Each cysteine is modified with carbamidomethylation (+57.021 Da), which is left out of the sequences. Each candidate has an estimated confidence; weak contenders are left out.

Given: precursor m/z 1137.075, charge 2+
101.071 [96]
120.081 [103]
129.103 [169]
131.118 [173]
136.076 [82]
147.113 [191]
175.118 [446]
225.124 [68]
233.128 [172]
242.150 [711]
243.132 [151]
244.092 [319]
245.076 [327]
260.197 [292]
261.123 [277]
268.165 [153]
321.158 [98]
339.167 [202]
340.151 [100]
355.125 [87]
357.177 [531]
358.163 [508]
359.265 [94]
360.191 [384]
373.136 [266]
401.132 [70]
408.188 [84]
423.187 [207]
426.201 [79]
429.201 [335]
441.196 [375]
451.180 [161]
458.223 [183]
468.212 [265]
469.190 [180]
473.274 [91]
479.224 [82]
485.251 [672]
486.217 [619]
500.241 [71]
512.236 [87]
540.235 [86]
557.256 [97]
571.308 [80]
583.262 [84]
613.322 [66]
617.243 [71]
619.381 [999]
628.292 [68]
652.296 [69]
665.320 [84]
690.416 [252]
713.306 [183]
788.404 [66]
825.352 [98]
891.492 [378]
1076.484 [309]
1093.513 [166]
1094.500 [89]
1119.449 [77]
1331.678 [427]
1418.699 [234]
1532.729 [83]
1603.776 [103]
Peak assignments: 147.113 y1 +K, 260.197 y2 +L, 359.265 y3 +V, 619.381 y5 +PY, 690.416 y6 +A, 891.492 y8 +SN, 1331.678 y12, 1418.699 y13 +S, 1603.776 y15 +AN, 242.150 b2 +LQ, 357.177 b3 +D, 486.217 b4 +E, 129.103 y1-H2O, 225.124 b2-NH3, 339.167 b3-H2O, 340.151 b3-NH3, 468.212 b4-H2O, 469.190 b4-NH3, 458.223 a4, 233.128 internal PY-CO, 243.132 internal EI, 244.092 internal QD, 245.076 internal DE, 261.123 internal PY, 355.125 internal QDE-H2O, 358.163 internal DEI, 360.191 internal PYV, 373.136 internal QDE, 441.196 internal PDLD, 473.274 internal PYVL, 101.071 imm Q, 136.076 imm Y
Rank 1: LQDEIAANSPDLDSNAPYVLK (0.99)
Theoretical neutral mass: 2272.1223 Da; Explained intensity: 67%; Cleavages seen: 12 of 20; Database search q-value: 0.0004; Protein: Tubulin-specific chaperone A (NCU03306, Q7SEN8); Residues: 38-58; Measured neutral mass: 2272.135 Da; Stretches of unproven order: L1-Q2, I5-A6, A7-N8, P10-D13, S14-N15, P17-Y18

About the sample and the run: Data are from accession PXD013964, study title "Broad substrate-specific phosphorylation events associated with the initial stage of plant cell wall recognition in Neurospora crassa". The sample was taken from Neurospora crassa. Sample conditions: strain: FGSC 2489; genotype: wild type; medium: Vogel's salts, pre-grown on 2% sucrose; treatment: glucomannodextrins; dose: 2 mM; time: 2 minute. The protein sample was treated with trypsin for digestion. Data acquired on Q Exactive.